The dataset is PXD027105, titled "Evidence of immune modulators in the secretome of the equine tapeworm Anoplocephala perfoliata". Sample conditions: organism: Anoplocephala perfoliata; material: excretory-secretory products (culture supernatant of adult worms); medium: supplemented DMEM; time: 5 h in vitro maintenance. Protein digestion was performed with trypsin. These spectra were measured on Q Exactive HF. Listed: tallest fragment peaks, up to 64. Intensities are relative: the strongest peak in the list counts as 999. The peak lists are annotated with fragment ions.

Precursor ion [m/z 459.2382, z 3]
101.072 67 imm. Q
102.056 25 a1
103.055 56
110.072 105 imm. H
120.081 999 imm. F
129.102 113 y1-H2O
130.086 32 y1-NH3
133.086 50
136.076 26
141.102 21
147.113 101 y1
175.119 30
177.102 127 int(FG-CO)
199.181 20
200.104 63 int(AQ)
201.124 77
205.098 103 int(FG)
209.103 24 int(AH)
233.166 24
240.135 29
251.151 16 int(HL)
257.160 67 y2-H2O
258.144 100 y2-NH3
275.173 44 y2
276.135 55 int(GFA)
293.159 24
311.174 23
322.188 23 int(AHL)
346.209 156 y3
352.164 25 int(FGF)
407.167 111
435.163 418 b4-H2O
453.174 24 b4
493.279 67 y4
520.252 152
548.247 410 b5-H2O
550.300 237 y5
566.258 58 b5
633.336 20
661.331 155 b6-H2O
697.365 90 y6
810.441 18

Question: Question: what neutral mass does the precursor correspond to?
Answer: Taking the proton mass 1.00728 off the m/z and then multiplying by 3 gives 1374.693 Da.

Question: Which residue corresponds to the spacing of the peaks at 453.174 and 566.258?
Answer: Taking the difference yields 113.084, in agreement with leucine or isoleucine (L/I), residue mass 113.084.

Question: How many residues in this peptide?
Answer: 12 residues.

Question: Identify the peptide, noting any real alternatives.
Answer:
#1 EDAHLLFGFAQK	confident

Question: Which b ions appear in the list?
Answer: b4 and b5.

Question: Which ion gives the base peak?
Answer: m/z 120.081 = imm. F; the immonium ion of phenylalanine.

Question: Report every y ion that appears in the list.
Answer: y1, y2, y3, y4, y5 and y6.